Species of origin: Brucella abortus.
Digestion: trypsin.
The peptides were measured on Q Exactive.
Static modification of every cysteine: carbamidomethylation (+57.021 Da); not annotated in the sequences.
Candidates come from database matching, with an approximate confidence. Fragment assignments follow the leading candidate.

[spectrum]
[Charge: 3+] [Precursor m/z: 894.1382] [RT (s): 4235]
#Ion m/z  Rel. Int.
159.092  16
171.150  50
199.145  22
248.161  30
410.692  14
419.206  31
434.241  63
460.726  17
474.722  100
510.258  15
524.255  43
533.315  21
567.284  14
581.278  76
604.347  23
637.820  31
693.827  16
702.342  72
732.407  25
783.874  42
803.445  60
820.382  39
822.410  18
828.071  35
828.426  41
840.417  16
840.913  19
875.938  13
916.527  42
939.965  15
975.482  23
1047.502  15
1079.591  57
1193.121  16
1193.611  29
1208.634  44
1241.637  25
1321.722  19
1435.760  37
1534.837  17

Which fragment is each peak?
[(248.161, "y2 +TK"), (434.241, "y3 +W"), (533.315, "y4 +V"), (604.347, "y5 +A"), (732.407, "y6 +Q"), (803.445, "y7 +A"), (916.527, "y8 +L"), (1079.591, "y9 +Y"), (1208.634, "y10 +E"), (1321.722, "y11 +L"), (1435.760, "y12 +N"), (1534.837, "y13 +V"), (1241.637, "y22^2"), (199.145, "b2 +VV"), (171.150, "a2"), (159.092, "imm W")]

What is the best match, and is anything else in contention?
- VVPPGTGICHQVNLEYLAQAVWTK: 99%

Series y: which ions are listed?
y2, y3, y4, y5, y6, y7, y8, y9, y10, y11, y12, y13 and y22.

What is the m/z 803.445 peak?
m/z 803.445 is identified as y7, representing the last 7 residues (AQAVWTK), charge 1+.

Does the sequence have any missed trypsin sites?
Missed sites: 0.